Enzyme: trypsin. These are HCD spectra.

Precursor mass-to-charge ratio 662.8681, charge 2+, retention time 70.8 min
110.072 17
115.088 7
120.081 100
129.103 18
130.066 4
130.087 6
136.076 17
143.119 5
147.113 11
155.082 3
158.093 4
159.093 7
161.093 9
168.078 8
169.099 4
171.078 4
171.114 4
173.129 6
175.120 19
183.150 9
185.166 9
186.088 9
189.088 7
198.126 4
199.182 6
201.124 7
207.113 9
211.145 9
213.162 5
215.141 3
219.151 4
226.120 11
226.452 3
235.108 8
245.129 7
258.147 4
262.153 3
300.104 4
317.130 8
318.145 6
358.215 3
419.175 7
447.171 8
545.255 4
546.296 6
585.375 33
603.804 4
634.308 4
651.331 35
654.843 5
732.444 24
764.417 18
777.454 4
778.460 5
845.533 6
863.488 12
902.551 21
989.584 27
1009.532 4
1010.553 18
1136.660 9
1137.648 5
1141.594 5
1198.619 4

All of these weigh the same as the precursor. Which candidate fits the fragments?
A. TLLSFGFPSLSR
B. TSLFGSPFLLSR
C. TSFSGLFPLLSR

TSFSGLFPLLSR (C). In terms of matched b and y ions, the counts are 3 for A, 5 for B and 9 for C.

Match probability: 99%
Matched peaks:
175.120 y1
262.153 y2
585.375 y5
732.444 y6
845.533 y7
902.551 y8
989.584 y9
1136.660 y10
189.088 b2
158.093 y1-NH3
245.129 y2-NH3
358.215 y3-NH3
171.078 b2-H2O
318.145 b3-H2O
161.093 a2
143.119 int. GL-CO
171.114 int. GL
173.129 int. LS-CO
183.150 int. PL-CO
201.124 int. LS
207.113 int. SF-CO
211.145 int. PL
235.108 int. SF
258.147 int. SGL
120.081 imm(F)